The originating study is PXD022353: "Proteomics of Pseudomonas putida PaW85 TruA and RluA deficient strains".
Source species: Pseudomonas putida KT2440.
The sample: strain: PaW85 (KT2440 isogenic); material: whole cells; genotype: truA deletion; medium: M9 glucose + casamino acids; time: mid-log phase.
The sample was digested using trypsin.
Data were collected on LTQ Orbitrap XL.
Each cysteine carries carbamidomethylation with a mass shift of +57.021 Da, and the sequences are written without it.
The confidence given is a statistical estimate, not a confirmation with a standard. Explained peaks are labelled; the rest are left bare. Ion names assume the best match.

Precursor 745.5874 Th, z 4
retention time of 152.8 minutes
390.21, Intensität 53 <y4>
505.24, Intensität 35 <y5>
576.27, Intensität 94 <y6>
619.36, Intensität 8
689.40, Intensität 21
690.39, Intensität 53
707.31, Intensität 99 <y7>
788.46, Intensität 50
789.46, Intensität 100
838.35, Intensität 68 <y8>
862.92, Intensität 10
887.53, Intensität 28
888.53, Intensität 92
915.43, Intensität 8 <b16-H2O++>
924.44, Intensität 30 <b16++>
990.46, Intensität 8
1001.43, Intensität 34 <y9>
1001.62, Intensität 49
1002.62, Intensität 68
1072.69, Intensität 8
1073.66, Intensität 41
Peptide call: VIDREGKEVEQESFNSMYMMADSGAR
Assignment confidence: 0.90
Chemical formula: C123H195N35O45S3 | Calculated mass: 2978.3208 Da | Backbone bonds with an ion: 7 of 25 | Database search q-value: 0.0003